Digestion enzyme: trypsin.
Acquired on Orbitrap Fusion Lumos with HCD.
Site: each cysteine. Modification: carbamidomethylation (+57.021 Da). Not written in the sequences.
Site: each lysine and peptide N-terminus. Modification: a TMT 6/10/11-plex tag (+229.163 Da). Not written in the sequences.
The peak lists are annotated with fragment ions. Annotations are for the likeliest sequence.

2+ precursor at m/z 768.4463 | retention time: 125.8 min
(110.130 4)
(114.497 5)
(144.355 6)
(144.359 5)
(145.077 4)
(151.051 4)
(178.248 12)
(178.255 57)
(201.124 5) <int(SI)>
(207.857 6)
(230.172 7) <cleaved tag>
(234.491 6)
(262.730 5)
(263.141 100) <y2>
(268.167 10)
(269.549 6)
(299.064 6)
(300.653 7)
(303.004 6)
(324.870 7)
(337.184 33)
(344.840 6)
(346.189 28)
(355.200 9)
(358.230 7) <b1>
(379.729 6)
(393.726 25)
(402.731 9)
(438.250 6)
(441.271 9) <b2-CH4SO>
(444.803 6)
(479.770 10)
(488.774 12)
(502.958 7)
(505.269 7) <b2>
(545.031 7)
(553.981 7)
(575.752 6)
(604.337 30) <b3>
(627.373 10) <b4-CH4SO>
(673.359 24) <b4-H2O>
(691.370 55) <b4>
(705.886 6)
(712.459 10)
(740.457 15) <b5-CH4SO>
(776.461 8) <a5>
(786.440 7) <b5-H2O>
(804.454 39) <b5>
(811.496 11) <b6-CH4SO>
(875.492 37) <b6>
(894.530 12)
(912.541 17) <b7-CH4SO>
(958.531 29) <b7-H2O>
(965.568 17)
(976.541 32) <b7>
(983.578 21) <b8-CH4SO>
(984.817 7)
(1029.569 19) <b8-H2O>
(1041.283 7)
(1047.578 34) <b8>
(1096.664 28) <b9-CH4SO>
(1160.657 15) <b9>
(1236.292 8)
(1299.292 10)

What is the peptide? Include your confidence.
QM(ox)VSIATALIPF [firm, 99%]

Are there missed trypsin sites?
The peptide contains none.